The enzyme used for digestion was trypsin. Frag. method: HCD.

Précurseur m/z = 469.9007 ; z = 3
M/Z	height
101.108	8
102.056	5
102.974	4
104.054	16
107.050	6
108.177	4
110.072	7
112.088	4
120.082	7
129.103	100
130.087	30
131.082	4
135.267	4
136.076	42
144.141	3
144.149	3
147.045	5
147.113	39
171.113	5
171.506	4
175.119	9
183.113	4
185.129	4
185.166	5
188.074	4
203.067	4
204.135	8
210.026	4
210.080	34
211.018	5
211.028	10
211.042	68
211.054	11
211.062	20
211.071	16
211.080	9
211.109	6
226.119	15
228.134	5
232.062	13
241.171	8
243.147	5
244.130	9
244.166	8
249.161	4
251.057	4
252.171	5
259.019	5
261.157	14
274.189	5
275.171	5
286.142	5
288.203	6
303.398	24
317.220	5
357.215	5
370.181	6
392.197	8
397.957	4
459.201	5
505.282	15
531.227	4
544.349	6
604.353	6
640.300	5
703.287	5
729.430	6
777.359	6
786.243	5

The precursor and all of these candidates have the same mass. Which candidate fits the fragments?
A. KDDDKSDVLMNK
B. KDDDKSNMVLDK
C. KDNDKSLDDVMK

It is A, KDDDKSDVLMNK.

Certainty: 99%
Assignments: {"147.113": "y1", "261.157": "y2", "131.082": "y2^2", "392.197": "y3", "505.282": "y4", "604.353": "y5", "640.300": "y11^2", "244.130": "b2", "129.103": "y1-H2O", "130.087": "y1-NH3", "243.147": "y2-H2O", "226.119": "b2-H2O", "101.108": "a1", "104.054": "Imm-M"}